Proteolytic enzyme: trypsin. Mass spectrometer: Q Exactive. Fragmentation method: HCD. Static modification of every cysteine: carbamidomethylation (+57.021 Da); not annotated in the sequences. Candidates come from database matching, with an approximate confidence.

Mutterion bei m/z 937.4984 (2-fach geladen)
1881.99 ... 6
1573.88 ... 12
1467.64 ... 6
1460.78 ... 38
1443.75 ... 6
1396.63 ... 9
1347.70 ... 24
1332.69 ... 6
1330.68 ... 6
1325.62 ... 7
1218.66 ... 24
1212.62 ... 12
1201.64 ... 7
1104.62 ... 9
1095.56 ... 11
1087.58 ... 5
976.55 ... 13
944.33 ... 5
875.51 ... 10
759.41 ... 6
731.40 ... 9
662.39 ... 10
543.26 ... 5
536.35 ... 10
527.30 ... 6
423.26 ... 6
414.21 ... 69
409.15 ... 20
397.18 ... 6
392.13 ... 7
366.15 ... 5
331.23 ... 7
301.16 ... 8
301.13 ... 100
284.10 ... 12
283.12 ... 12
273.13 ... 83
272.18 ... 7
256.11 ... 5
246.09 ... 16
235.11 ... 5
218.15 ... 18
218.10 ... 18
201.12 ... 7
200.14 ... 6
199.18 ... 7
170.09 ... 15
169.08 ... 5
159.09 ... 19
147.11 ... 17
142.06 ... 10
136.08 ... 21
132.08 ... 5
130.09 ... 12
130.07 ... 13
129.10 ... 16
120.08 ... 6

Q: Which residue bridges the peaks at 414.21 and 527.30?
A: Between the peaks lies a gap of 113.09, matching leucine or isoleucine (L/I), for which the residue mass is 113.08.

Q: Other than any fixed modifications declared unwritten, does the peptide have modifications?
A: No, none.

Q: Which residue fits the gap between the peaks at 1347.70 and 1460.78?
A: Measured gap 113.08 versus residue mass 113.08: a match to leucine or isoleucine (L/I).

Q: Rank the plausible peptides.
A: NWILENQTGRPSFIAK (prob. 99%)

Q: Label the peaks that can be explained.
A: [(301.13, "b2"), (273.13, "a2"), (414.21, "b3"), (1460.78, "y13"), (1347.70, "y12"), (1218.66, "y11"), (159.09, "immonium W"), (218.15, "y2"), (147.11, "y1"), (129.10, "y1-18"), (976.55, "y9"), (284.10, "b2-17"), (1573.88, "y14"), (283.12, "b2-18"), (130.09, "y1-17"), (1212.62, "b10"), (662.39, "y6"), (875.51, "y8"), (1104.62, "y10"), (331.23, "y3"), (1201.64, "y11-17"), (201.12, "y2-17"), (120.08, "immonium F"), (200.14, "y2-18"), (397.18, "b3-17"), (1330.68, "y12-17"), (1443.75, "y13-17"), (527.30, "b4"), (1087.58, "y10-17"), (235.11, "int. SF")]

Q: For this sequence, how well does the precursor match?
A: The expected m/z is 937.4996, making the error -1.3 ppm.